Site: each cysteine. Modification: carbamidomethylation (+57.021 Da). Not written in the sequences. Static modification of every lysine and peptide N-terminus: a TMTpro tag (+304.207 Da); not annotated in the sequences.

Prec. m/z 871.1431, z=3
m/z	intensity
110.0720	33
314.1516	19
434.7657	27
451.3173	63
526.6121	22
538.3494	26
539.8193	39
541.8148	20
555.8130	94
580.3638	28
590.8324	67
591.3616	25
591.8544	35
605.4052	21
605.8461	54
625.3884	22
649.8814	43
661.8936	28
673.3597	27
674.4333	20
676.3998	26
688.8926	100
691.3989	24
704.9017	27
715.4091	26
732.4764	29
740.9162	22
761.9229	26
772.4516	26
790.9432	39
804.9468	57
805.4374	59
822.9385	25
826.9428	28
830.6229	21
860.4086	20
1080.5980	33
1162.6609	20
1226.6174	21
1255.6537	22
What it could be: {"RDNYLLTITATDGTFSSK": 0.90}
Modifications: only the fixed ones
Molecular formula: C103[13C]14H189N25[15N]4O37
Precursor mass error: -2.9 ppm
Share of listed intensity explained: 23%
Backbone bonds with an ion: 4 of 17
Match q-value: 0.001
Species: Homo sapiens
Residues whose order the peaks leave open: R1-T7, I8-T14, F15-S16
Fragment matches:
m/z 451.3173: y1
m/z 538.3494: y2
m/z 590.8324: b7++
m/z 673.3597: b3-NH3
m/z 688.8926: b9-H2O++
m/z 772.4516: y4

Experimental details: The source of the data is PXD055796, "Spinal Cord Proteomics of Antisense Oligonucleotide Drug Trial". The sample under study is from Homo sapiens. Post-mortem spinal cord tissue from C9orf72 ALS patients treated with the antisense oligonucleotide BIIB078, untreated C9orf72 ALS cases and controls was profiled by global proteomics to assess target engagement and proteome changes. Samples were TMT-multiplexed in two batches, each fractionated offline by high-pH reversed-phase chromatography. Recorded for this sample: run type: fraction series; material: spinal cord tissue; extract: high-pH reversed-phase peptide fraction; fraction: 06. The digest was prepared with trypsin. These are HCD spectra acquired on Orbitrap Astral.